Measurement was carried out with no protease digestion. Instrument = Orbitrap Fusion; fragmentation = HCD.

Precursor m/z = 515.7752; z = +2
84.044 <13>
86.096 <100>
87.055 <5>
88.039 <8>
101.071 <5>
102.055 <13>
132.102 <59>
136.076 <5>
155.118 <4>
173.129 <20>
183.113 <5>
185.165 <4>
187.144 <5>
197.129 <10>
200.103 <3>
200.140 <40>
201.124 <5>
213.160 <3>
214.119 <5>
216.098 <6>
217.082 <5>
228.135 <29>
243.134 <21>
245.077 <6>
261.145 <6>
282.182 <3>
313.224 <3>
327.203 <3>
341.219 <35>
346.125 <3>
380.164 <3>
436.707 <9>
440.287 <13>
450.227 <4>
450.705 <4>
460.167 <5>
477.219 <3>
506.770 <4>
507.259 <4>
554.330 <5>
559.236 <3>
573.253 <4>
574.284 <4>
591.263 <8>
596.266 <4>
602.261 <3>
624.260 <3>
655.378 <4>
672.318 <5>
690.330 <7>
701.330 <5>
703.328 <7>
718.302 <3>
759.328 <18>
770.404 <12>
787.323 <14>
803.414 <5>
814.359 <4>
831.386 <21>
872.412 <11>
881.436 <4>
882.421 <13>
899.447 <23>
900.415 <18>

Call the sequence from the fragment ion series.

With m/z 515.7752 and charge 2+, the precursor has a neutral mass of 1029.536 Da.

y series, C-terminal end first, starting from the mass of water plus a proton (19.018):
y1 132.102: +113.084 = L/I
y2 261.145: +129.043 = E
y4 477.219: +216.074 = a gap that may be C + L/I, or D + T, or E + S (this step gives no order)
y5 591.263: +114.044 = N
y6 690.330: +99.067 = V
y7 803.414: +113.084 = L/I
Interval from the last y ion to the full peptide (MH+): 227.13 = a gap that may be A + R, or L/I + N, or Q + V (this step gives no order)

The b ladder begins at 1.007 (a proton) and is read from the N-terminus:
b2 228.135: +227.128 = a gap that may be A + R, or L/I + N, or Q + V (this step gives no order)
b3 341.219: +113.084 = L/I
b4 440.287: +99.068 = V
b5 554.330: +114.043 = N
b6 655.378: +101.048 = T
b7 770.404: +115.026 = D
b8 899.447: +129.043 = E
Last b ion to MH+ minus water: 113.09 = L/I

These singly charged ions give only part of the sequence: (227.128 Da)LVNTDEL. Read L as L or I.

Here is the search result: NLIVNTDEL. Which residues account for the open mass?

NL accounts for the 227.128 gap (calc. 227.127).
The peptide's calculated mass is 1029.534 Da.

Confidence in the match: confident, 99%
Ion assignments: 86.096 = immonium L/I | 132.102 = y1 | 200.140 = a2 | 341.219 = b3 | 228.135 = b2 | 899.447 = b8 | 243.134 = y2-H2O | 440.287 = b4 | 102.055 = immonium E | 84.044 = immonium E-H2O | 882.421 = b8-NH3 | 770.404 = b7 | 88.039 = immonium D | 591.263 = y5 | 690.330 = y6 | 216.098 = int(NT) | 245.077 = int(DE) | 261.145 = y2 | 217.082 = int(TD) | 554.330 = b5 | 803.414 = y7 | 672.318 = y6-H2O | 214.119 = int(VN) | 87.055 = a1 | 460.167 = int(NTDE) | 881.436 = b8-H2O | 506.770 = p-H2O^2 | 185.165 = int(IV-CO) | 507.259 = p-NH3^2 | 655.378 = b6 | 573.253 = y5-H2O | 346.125 = int(TDE) | 313.224 = a3 | 477.219 = y4 | 327.203 = int(IVN) | 213.160 = int(IV)